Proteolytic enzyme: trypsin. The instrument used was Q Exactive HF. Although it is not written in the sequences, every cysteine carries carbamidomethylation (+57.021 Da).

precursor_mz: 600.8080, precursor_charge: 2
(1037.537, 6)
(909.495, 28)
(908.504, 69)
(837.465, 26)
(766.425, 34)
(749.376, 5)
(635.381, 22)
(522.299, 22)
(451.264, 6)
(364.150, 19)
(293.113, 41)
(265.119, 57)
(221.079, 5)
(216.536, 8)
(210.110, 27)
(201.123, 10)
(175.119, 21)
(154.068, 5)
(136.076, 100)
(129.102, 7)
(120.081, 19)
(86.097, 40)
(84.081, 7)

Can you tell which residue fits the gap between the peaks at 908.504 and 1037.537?
Gap 129.033: glutamate (E), residue mass 129.043.

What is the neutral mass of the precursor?
Applying (m/z − 1.00728) × 2 yields 1199.601 Da.

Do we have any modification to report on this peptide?
No, none to report.

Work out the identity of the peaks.
175.119: y1 +R; 451.264: y3 +YL; 522.299: y4 +A; 635.381: y5 +L; 766.425: y6 +M; 837.465: y7 +A; 908.504: y8 +A; 1037.537: y9 +E; 293.113: b2 +YE; 364.150: b3 +A; 265.119: a2; 86.097: immonium L/I; 136.076: immonium Y

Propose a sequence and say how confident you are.
YEAAMLAYLR, probability 0.99